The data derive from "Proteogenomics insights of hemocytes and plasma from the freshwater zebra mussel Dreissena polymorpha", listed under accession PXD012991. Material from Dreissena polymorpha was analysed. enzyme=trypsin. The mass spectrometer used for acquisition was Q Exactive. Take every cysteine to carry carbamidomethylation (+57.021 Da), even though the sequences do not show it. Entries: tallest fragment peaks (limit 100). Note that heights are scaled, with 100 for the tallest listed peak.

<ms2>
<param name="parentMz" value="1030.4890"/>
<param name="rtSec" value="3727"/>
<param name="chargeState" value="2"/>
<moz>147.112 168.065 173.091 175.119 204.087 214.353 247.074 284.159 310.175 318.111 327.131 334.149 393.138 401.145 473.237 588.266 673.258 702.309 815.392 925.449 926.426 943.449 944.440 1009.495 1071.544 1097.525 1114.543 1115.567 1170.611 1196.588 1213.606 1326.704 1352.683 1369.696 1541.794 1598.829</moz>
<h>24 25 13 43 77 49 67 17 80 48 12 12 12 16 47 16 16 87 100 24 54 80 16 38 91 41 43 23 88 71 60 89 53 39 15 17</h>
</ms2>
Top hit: unassigned
Precursor neutral mass: 2058.963 Da